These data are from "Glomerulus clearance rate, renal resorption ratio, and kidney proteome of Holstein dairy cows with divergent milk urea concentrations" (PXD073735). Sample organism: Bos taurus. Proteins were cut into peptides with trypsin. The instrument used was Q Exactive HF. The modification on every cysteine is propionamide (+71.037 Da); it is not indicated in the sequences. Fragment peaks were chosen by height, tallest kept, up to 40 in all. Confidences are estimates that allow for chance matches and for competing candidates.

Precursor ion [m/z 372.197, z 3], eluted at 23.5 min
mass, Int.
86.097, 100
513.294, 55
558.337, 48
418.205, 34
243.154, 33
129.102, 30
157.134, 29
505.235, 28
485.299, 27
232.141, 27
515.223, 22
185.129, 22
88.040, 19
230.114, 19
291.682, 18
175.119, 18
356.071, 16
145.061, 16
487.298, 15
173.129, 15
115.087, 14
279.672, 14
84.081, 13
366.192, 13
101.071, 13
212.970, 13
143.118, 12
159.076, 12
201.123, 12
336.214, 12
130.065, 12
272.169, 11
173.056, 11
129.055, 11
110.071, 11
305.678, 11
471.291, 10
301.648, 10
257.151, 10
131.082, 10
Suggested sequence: LRGWPSGEGR
Certainty: firm
Modified residues: none
Elemental formula: C48H75N17O14
Calculated monoisotopic mass: 1113.5679 Da
Backbone bonds with an ion: 5 of 9
Taxon: Bos taurus
Measured neutral mass: 1113.569 Da
Termini: one end was not made by the enzyme
Residues the ladder does not order: L1-W4, G7-E8
Fragment matches:
86.097 immonium L/I
513.294 b4+
418.205 y4+
505.235 y5+
485.299 a4+
232.141 y2+
175.119 y1+
366.192 prec-H2O+++
305.678 b5++
301.648 y6++
257.151 b4++